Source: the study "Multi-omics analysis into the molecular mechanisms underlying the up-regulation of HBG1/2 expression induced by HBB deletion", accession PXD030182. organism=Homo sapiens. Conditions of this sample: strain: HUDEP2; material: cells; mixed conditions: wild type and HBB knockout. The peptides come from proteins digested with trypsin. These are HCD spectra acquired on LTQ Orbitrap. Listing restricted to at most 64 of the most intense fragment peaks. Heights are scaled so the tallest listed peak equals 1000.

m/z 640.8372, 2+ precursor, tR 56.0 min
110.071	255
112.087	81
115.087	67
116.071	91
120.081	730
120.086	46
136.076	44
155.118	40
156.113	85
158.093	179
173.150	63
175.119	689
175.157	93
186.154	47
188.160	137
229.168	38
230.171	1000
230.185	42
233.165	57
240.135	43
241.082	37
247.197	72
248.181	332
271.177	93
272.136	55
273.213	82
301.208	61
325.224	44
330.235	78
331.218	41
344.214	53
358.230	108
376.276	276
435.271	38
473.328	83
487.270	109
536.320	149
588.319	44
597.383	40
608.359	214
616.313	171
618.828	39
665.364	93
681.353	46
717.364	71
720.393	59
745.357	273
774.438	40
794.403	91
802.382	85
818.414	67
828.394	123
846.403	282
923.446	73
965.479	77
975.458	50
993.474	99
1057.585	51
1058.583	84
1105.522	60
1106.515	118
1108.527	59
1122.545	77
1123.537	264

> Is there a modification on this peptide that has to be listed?
Yes, the peptide has a TMT 6/10/11-plex tag on the N-terminus.

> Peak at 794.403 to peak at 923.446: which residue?
gap=129.043; residue=glutamate (E); residue mass=129.043

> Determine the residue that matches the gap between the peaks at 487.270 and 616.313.
The difference is 129.043, which corresponds to glutamate (E), residue mass 129.043.

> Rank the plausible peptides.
{"(+229.16)-QEEETFLR": "99%"}

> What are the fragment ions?
230.171 intact tag, 120.081 F immonium, 175.119 y1, 846.403 b5, 745.357 b4, 158.093 y1-NH3, 616.313 b3, 536.320 y4, 828.394 b5-H2O, 487.270 b2, 358.230 b1, 993.474 b6, 665.364 y5, 271.177 y2-NH3, 794.403 y6, 112.087 R-NH3 immonium, 330.235 a1, 965.479 a6, 923.446 y7, 717.364 a4, 818.414 a5, 975.458 b6-H2O, 588.319 a3, 435.271 y3

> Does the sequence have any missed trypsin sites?
Count: 0.

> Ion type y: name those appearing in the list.
y1, y3, y4, y5, y6 and y7.

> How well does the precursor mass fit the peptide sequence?
m/z calculated: 640.8378. Resulting error: -1.0 ppm.

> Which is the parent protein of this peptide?
Kinesin-like protein KIF16B (KIF16B, Q96L93), residues 697 to 704.